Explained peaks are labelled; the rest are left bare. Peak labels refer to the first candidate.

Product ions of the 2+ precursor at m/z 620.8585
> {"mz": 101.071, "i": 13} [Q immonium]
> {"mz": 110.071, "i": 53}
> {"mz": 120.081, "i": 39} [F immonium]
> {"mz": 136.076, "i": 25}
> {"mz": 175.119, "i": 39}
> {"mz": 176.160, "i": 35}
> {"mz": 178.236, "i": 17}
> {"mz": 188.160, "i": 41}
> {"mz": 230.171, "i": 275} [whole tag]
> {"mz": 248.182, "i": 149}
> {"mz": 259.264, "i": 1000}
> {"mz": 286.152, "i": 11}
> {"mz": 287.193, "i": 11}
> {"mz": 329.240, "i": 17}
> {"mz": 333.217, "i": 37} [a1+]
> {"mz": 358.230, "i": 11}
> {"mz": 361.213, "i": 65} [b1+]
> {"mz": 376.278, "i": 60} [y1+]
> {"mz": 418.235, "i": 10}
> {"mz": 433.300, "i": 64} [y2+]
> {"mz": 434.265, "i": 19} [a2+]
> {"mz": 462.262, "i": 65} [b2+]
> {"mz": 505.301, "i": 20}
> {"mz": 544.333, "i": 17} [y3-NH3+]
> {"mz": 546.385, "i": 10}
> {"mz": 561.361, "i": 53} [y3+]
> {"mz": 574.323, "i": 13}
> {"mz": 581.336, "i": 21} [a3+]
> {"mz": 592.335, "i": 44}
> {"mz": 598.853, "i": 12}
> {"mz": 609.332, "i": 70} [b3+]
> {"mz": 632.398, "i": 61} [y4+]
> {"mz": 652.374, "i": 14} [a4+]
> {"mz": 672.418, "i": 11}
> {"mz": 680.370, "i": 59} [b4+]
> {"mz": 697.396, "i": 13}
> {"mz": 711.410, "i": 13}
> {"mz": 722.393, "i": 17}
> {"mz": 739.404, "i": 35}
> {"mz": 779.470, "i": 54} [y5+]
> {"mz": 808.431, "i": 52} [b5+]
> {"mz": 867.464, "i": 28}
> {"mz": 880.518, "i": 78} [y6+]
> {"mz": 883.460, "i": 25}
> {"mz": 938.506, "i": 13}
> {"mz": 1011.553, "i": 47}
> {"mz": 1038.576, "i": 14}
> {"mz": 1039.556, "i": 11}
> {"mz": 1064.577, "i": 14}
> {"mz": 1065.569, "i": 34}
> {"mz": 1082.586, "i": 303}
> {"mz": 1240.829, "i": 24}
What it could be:
1. [TMT6plex]-MTFAQGK[TMT6plex] | 99%
Modified residues: a TMT 6/10/11-plex tag on the N-terminus and a TMT 6/10/11-plex tag on K7 | Calculated mass: 1239.7051 Da | Precursor error: -2.2 ppm | Share of listed intensity explained: 34% | Cleavages seen: 6 of 6 | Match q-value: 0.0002 | Source protein: Putative glycosyltransferase YtcC (ytcC, O34413) | Protein positions: 118-124 | Stretches of unproven order: none

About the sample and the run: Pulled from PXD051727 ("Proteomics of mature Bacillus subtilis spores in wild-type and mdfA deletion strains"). This sample is of Bacillus subtilis PY79 origin. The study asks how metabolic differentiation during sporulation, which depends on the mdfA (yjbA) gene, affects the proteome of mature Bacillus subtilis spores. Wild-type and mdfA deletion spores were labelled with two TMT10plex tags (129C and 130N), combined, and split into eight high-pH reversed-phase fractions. The sample: strain: PY79; material: mature spores; extract: high pH reversed-phase peptide fraction; fraction: 7. The proteins underwent trypsin digestion. Source instrument: Orbitrap Fusion.